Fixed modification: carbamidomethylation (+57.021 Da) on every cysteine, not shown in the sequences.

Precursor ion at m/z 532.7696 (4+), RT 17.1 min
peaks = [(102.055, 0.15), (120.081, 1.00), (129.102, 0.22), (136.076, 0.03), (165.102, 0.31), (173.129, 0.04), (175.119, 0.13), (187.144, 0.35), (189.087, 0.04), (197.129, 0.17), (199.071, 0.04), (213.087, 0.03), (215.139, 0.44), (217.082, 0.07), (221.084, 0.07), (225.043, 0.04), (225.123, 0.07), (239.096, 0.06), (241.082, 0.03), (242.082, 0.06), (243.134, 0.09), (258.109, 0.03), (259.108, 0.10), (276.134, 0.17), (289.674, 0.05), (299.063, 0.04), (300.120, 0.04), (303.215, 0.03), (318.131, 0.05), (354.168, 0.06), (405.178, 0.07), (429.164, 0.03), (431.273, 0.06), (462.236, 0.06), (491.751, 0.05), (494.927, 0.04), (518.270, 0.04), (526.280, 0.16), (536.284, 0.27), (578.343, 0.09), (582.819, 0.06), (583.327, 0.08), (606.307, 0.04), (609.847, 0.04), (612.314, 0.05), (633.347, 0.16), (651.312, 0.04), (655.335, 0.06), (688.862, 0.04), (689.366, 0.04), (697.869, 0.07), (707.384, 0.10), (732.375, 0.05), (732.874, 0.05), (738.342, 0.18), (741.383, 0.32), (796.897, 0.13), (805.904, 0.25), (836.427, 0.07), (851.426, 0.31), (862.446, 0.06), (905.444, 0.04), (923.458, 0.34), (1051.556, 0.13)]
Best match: FQELESETLKSEEFQKR [confident]
Mods: none
Mass error: +0.4 ppm
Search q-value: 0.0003
Protein: Prostatic acid phosphatase (ACP3, P15309)
Organism: Homo sapiens
What each peak is: 102.06 (imm E); 120.08 (imm F); 175.12 (y1); 187.14 (internal TL-CO); 189.09 (internal ES-CO); 197.13 (internal TL-H2O); 199.07 (internal ES-H2O); 215.14 (internal TL); 217.08 (internal ES); 225.12 (internal EL-H2O); 243.13 (internal EL); 258.11 (internal QE); 259.11 (b2-NH3); 276.13 (b2); 289.67 (y4++); 300.12 (internal SET-H2O); 303.22 (y2); 318.13 (internal SET); 405.18 (b3); 431.27 (y3); 462.24 (y7++); 526.28 (y8++); 578.34 (y4); 582.82 (y9++); 633.35 (y10++); 688.86 (y11-H2O++); 689.37 (y11-H2O++ iso1); 697.87 (y11++); 707.38 (y5); 732.38 (y12-H2O++); 732.87 (y12-NH3++); 741.38 (y12++); 796.90 (y13-H2O++); 805.90 (y13++); 836.43 (y6); 862.45 (y14++); 905.44 (y7-H2O); 923.46 (y7); 1051.56 (y8)

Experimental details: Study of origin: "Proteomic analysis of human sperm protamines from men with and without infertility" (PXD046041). Organism of origin: Homo sapiens. Experimental condition: material: sperm; extract: acid-extracted protamines, gel bands of protamine 1 and 2. Protease for the digest: trypsin. Instrument: Orbitrap Fusion Lumos.